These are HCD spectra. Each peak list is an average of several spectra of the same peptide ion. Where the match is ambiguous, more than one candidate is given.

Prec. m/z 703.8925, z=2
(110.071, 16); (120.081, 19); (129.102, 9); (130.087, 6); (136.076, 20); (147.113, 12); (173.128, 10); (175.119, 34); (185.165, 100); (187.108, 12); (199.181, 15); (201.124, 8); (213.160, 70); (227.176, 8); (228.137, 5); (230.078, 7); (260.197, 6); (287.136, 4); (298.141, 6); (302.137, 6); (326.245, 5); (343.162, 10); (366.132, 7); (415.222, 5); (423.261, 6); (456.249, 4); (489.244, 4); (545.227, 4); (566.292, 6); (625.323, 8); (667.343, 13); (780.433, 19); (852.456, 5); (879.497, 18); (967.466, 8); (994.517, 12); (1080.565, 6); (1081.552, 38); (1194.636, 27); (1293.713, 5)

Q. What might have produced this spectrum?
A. VLLLDN(deam)LSDYIK
Confidence in the match: very strong, 99%
Runners-up: none

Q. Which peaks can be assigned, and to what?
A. 129.102 is y(1)-H2O, 130.087 is y(1)-NH3, 136.076 is imm Y, 147.113 is y(1), 173.128 is internal-LS-CO, 185.165 is a(2), 199.181 is internal-LL-CO, 201.124 is internal-LS, 213.160 is b(2), 227.176 is internal-LL, 260.197 is y(2), 326.245 is b(3), 366.132 is internal-SDY, 423.261 is y(3), 625.323 is y(5), 1081.552 is y(9), 1194.636 is y(10)